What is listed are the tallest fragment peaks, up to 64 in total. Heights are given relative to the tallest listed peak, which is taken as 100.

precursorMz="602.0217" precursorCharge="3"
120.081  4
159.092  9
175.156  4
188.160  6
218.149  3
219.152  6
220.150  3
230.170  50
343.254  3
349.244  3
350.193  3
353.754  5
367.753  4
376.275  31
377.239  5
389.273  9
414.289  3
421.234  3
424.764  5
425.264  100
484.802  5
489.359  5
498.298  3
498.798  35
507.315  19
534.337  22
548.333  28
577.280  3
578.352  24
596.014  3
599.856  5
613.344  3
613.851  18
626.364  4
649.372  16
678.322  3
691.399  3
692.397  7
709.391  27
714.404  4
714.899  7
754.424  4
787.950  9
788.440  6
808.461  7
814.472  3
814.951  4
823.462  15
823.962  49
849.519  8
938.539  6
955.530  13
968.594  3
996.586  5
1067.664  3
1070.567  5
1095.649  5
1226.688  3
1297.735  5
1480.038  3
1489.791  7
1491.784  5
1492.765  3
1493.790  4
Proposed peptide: (tmt)-FK(tmt)DFVMAMK(tmt) (99%)
Mods: a TMT 6/10/11-plex tag on the N-terminus, a TMT 6/10/11-plex tag on K2 and a TMT 6/10/11-plex tag on K9 | Chemical formula: C76[13C]12H141N14[15N]3O18S2 | Theoretical neutral mass: 1803.0396 Da | Error: +2.1 ppm | Backbone bonds with an ion: 8 of 8 | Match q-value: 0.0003 | Neutral mass: 1803.043 Da | Order not fixed by the main ion series: none
Peak labels: {"Imm-F": 120.081, "intact tag": 230.170, "a1": 349.244, "b2^2+": 367.753, "y1": 376.275, "b1": 377.239, "b3^2+": 425.264, "b4^2+": 498.798, "y2": 507.315, "b5^2+": 548.333, "y3": 578.352, "prec-H2O^3+": 596.014, "b6^2+": 613.851, "b7^2+": 649.372, "y4": 709.391, "y8^2+": 714.404, "b8^2+": 714.899, "y5": 808.461, "b3": 849.519, "y6": 955.530, "a4": 968.594, "b4": 996.586, "a5": 1067.664, "y7": 1070.567, "b5": 1095.649, "b6": 1226.688, "b7": 1297.735}

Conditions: The sample was obtained from Gallus gallus. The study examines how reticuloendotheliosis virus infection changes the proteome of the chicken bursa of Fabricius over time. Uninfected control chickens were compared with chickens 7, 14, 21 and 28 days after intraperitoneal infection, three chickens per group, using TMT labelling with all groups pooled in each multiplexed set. Sample details: strain: specific-pathogen-free chicken; material: bursa of Fabricius; fraction: 8. Protein cleavage by trypsin. Instrument = Q Exactive Plus; fragmentation = HCD.